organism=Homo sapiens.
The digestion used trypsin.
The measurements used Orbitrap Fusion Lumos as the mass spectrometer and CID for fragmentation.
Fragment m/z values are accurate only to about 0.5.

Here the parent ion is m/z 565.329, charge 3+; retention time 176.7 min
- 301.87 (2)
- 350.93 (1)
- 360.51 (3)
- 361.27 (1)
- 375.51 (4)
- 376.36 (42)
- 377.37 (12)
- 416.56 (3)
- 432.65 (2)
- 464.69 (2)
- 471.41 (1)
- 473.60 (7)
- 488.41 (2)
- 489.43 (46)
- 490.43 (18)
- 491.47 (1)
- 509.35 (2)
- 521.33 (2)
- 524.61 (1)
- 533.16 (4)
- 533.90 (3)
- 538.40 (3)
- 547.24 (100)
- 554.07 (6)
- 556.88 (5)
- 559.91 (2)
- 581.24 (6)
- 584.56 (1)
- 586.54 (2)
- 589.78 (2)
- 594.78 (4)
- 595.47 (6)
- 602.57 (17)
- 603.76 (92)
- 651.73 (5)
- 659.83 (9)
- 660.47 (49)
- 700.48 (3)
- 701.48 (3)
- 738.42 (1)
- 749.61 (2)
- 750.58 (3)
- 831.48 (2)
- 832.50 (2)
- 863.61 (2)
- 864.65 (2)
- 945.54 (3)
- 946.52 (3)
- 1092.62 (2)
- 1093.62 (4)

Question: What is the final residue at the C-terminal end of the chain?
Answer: The residue is lysine (K).

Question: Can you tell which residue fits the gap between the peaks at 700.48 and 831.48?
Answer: Gap: 131.00 | Match: methionine (M) | Residue mass: 131.04

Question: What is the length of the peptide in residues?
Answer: 10 residues.

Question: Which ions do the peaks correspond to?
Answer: 376.36 y1, 489.43 y2, 602.57 y3, 749.61 y4, 375.51 y4++, 863.61 y5, 432.65 y5++, 700.48 b4, 831.48 b5, 416.56 b5++, 945.54 b6, 473.60 b6++, 1092.62 b7, 547.24 b7++, 603.76 b8++, 659.83 b9++, 377.37 y1 iso1, 490.43 y2 iso1

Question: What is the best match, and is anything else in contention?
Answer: [+229.1629]-DIQNMNFLLK[+229.1629]
ID confidence: confident

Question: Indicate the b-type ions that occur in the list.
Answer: b4, b5, b6, b7, b8 and b9.

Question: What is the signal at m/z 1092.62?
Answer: The ion b7 gives the peak at m/z 1092.62; it corresponds to the first 7 residues (DIQNMNF), charge 1+.

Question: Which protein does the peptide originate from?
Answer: Kinectin (KTN1, Q86UP2), residues 639 to 648.